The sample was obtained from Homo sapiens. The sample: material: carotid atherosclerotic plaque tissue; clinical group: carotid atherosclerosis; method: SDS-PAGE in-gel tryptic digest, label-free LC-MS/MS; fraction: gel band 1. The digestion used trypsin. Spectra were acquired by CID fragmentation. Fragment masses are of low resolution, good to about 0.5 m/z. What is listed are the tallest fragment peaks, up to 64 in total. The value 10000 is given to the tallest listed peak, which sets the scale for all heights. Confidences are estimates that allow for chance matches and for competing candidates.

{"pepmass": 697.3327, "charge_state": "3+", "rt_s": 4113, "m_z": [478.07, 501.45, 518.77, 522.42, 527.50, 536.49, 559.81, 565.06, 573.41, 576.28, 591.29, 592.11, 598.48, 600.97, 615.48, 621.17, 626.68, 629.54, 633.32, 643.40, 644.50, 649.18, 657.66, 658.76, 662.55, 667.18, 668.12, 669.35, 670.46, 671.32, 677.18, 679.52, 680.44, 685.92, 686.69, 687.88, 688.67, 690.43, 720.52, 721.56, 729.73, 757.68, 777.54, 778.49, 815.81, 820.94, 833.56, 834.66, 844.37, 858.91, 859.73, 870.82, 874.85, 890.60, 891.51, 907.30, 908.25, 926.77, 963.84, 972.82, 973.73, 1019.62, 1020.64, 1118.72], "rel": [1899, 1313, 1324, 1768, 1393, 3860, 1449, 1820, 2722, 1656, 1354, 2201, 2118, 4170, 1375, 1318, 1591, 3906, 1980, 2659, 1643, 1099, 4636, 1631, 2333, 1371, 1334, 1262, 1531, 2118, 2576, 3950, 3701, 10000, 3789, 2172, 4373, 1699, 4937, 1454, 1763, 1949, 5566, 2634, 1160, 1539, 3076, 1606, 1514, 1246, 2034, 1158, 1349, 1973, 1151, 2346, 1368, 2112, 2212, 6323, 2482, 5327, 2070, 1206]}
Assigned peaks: none made
Proposed sequence: unassigned
Precursor neutral mass: 2088.976 Da